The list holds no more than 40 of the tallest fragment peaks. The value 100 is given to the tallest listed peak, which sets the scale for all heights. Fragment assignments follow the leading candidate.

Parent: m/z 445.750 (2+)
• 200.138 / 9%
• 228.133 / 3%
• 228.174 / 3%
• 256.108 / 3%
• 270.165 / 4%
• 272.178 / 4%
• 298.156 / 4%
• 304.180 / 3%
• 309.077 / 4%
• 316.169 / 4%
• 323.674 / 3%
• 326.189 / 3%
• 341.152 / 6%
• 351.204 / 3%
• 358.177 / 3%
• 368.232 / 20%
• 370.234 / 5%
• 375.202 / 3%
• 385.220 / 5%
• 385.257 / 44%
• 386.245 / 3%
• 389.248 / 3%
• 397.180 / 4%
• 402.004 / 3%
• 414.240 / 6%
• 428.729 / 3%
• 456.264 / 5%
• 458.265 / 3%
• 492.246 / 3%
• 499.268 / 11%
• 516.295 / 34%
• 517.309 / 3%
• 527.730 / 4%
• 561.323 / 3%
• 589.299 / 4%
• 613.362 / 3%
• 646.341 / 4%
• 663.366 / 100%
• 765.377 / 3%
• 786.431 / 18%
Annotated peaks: 385.257 [y3], 516.295 [y4], 663.366 [y5], 228.133 [b2], 375.202 [b3], 368.232 [y3-NH3], 499.268 [y4-NH3], 646.341 [y5-NH3], 323.674 [y5-NH3++], 358.177 [b3-NH3], 200.138 [a2]
Peptide: NLFMPLR
Est. probability: 95%
Modifications: none; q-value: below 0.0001; Source protein: Glutamate--tRNA ligase 1 (gltX1, Q57DB3); Measured neutral mass: 889.485 Da

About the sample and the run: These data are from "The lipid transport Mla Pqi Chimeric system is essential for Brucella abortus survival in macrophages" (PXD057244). In terms of species, the sample is from Brucella abortus. Recorded for this sample: material: cell lysate; extract: Strep-tag affinity pull-down of MpcA (MagStrep XT beads). Enzyme: trypsin. Instrument: timsTOF Pro.